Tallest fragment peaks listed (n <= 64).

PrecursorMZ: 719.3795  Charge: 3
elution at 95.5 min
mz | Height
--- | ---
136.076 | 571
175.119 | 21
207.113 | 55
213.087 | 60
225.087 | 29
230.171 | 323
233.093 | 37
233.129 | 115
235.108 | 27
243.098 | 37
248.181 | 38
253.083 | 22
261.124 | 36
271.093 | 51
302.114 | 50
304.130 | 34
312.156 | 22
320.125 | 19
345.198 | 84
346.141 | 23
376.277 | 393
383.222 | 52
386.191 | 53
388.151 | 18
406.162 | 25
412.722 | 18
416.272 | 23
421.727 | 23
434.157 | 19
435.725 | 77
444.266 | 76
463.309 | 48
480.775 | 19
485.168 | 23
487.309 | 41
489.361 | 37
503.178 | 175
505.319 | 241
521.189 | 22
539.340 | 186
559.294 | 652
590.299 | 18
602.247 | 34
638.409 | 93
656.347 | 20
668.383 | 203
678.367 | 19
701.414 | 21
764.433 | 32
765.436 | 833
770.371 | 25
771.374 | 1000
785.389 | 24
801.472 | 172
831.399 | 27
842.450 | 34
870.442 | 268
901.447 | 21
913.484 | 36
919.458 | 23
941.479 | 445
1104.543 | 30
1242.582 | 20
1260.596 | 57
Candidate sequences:
  [TMT6plex]-DVDPDVAYSSIPYEK[TMT6plex], firm
Chemical formula: C92[13C]8H152N18[15N]2O32
Calculated mass: 2155.1091 Da
Share of listed intensity explained: 78%
Bonds covered: 12 of 14
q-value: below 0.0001
Source protein: Leukotriene A-4 hydrolase (Lta4h, P24527)
Protein's organism: Mus musculus
Matched peaks:
Y immonium: 136.076
internal-AY-CO: 207.113
internal-DP: 213.087
cleaved tag: 230.171
internal-PY-CO: 233.129
internal-AY: 235.108
internal-PY: 261.124
internal-VDP: 312.156
b1: 345.198
y1: 376.277
y4^2: 383.222
a2: 416.272
b2: 444.266
y2-H2O: 487.309
y2: 505.319
b3: 559.294
b4: 656.347
y3: 668.383
y4: 765.436
b5: 771.374
a6: 842.450
b6: 870.442
a7: 913.484
b7: 941.479
b8: 1104.543
b10-H2O: 1260.596

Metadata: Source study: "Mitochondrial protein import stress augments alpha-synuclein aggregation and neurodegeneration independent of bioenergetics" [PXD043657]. Sample species: Mus musculus. Experimental condition: material: spinal cord, Triton X-100 insoluble fraction; extract: 0.5% Triton X-100 insoluble fraction. Digestion enzyme: trypsin. The mass spectrometer used for acquisition was Orbitrap Fusion Lumos.